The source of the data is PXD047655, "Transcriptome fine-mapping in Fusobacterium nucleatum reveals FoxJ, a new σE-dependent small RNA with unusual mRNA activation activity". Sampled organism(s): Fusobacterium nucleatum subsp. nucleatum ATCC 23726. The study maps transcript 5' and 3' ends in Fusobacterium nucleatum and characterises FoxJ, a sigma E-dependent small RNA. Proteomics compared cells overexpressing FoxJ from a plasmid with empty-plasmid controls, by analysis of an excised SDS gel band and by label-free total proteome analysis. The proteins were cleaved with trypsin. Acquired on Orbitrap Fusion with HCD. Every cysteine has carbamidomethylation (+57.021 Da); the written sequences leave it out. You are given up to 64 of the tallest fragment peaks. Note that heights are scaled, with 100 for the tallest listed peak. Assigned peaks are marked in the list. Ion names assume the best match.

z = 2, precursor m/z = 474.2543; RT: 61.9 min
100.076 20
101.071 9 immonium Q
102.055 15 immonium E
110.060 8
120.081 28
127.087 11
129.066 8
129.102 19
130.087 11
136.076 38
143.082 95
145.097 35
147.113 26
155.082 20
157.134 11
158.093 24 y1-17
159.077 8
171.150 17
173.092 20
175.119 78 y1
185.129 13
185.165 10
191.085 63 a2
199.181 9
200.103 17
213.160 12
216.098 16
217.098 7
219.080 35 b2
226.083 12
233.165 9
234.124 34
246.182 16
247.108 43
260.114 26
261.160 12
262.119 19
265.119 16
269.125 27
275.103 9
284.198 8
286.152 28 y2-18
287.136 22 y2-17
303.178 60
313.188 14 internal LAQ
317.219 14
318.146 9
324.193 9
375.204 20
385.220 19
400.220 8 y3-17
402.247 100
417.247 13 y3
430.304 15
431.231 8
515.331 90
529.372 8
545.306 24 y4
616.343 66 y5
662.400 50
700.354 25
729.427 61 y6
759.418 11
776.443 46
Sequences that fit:
1. SMLAQIER (prob. 99%)
Mods: none
Calculated mass: 946.4906 Da
Error: +3.6 ppm
Bonds covered: 5 of 7
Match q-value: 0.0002
Source protein: DNA-binding helix-turn-helix protein (HMPREF0397_0580, D5RBJ5)
Protein positions: 62-69
Taxon: Fusobacterium nucleatum
Observed mass: 946.494 Da
Probably co-isolated: ATNFLVGAR, charge 2, m/z 474.77; its peaks: 173.092 b2 | 303.178 y3 | 402.247 y4 | 515.331 y5 | 662.400 y6 | 776.443 y7